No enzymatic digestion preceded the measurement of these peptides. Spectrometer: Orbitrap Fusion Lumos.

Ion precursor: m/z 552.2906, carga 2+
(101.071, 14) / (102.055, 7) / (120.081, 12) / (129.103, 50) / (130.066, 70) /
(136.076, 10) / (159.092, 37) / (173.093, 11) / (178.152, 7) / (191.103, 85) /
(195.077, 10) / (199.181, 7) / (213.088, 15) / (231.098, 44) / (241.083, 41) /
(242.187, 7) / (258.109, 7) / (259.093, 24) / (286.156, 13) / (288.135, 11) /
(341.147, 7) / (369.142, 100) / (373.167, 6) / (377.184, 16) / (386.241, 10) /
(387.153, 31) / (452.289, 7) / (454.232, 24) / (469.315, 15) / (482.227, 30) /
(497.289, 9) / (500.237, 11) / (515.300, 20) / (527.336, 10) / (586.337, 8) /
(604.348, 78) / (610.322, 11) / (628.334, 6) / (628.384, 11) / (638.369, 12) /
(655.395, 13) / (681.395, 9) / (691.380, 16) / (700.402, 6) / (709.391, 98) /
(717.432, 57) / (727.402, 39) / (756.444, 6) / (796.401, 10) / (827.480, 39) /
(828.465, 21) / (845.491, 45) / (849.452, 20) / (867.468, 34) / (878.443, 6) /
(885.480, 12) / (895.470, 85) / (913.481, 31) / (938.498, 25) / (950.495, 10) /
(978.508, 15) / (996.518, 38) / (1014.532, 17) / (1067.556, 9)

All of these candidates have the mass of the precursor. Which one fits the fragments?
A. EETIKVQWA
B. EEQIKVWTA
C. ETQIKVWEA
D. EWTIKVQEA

Option B. Matched b and y ions stand at 3 for A, 12 for B, 3 for C and 2 for D.

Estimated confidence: 99%
Peak assignments: b3-H2O (369.14), b6-H2O (709.39), y2 (191.10), b7-H2O (895.47), y5 (604.35), y6 (717.43), y7 (845.49), a2 (231.10), b2-H2O (241.08), y7-H2O (827.48), b6 (727.40), b8-H2O (996.52), W immonium (159.09), b3 (387.15), b7 (913.48), b4-H2O (482.23), b2 (259.09), y7-NH3 (828.47), internal-KVWT (515.30), b8 (1014.53), y3 (377.18), internal-QIKV (469.32), Q immonium (101.07), internal-VW (286.16), internal-WT (288.14), y2-H2O (173.09), b4 (500.24), b5-H2O (610.32), internal-IKVW (527.34), y5-H2O (586.34), internal-EQ (258.11), a1 (102.06), internal-IK (242.19), y6-NH3 (700.40), b5 (628.33)